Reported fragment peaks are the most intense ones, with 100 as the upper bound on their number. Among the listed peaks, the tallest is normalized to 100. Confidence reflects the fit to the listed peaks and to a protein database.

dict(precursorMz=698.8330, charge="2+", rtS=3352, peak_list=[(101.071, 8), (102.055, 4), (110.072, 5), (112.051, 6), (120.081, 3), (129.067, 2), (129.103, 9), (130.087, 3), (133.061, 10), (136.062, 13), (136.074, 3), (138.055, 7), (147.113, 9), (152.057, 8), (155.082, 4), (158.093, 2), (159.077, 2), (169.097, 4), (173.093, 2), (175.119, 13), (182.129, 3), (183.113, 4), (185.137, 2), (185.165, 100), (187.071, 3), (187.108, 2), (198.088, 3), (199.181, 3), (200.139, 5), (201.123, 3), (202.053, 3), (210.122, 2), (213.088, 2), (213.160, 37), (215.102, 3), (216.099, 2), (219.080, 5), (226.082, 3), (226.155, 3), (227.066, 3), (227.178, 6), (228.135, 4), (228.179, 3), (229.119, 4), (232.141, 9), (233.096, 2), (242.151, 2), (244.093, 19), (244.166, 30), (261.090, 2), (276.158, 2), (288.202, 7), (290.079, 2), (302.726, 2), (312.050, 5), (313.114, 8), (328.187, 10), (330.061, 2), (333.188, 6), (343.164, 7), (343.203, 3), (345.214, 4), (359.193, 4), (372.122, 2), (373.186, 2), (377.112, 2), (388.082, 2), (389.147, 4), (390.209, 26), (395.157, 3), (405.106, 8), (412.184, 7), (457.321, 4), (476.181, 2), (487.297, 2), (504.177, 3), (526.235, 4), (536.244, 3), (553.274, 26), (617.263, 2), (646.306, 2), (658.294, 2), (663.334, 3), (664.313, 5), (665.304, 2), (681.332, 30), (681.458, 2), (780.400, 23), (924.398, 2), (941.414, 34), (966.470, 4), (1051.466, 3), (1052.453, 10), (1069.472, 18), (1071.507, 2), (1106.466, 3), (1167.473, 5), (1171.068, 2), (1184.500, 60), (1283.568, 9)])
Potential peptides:
1. IVDQ(+0.98)C(+57.02)VQYGTGR (0.95)
Mods: deamidation on Q4 and carbamidomethylation on C5
Chemical formula: C58H93N17O21S
Calculated mass: 1395.6453 Da
Precursor mass error: +4.4 ppm
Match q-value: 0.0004
From protein: Calcium-transporting ATPase (sca-1, G5EEK8)
Order not shown by the fragments: Q4-C5
Ion assignments:
101.07	imm(Q)
136.07	imm(Y)
158.09	y1-NH3
159.08	int GT
175.12	y1
185.17	a2
187.11	int VD-CO
198.09	int GTG-H2O
200.14	int VQ-CO
213.16	b2
215.10	int VD
216.10	int GTG
228.14	int VQ
232.14	y2
290.08	int Q(+0.98)C(+57.02)
328.19	b3
333.19	y3
373.19	y4-NH3
389.15	int Q(+0.98)C(+57.02)V
390.21	y4
405.11	int DQ(+0.98)C(+57.02)
504.18	int VDQ(+0.98)C(+57.02)
526.24	y9-H2O++
536.24	y5-NH3
553.27	y5
617.26	b5
681.33	y6
780.40	y7
1051.47	y9-H2O
1052.45	y9-NH3
1069.47	y9
1167.47	y10-NH3
1184.50	y10
1283.57	y11

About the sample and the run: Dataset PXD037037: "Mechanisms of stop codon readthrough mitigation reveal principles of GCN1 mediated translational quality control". The study covers Caenorhabditis elegans and Homo sapiens. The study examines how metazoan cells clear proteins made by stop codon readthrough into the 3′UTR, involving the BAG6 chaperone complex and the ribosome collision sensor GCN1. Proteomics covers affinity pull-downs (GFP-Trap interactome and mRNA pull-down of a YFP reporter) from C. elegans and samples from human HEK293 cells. Protease: trypsin. Acquisition: HCD on Q Exactive HF.